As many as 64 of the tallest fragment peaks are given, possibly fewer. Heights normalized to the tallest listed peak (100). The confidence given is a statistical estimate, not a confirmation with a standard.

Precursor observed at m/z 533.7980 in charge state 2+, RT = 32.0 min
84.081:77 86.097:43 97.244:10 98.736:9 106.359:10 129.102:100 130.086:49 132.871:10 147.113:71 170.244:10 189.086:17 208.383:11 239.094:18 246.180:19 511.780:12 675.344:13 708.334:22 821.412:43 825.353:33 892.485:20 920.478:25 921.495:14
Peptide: TSYREALVK (0.99)
Mods: none; Matched intensity: 76%; Backbone bonds with an ion: 4 of 8; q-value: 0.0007; From protein: Histidine--tRNA ligase (hisS, A0ABM5LZI4); Residues: 174-182; Taxon: Bacillus atrophaeus; Residues whose order the peaks leave open: T1-S2, Y3-A6
Peak assignments:
84.081 77 K-NH3 immonium
86.097 43 L/I immonium
97.244 10 none
98.736 9 none
106.359 10 none
129.102 100 y1-H2O
130.086 49 y1-NH3
132.871 10 none
147.113 71 y1
170.244 10 none
189.086 17 b2
208.383 11 none
239.094 18 none
246.180 19 y2
511.780 12 none
675.344 13 none
708.334 22 b6
821.412 43 b7
825.353 33 none
892.485 20 a8
920.478 25 b8
921.495 14 none

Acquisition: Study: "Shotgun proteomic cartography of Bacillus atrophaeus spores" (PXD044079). Organism(s): Bacillus atrophaeus ATCC 9372. Recorded for this sample: strain: ATCC 9372; material: spores; extract: SDS-PAGE single band, trypsin digest. The digest was prepared with trypsin. Data were collected on Q Exactive HF.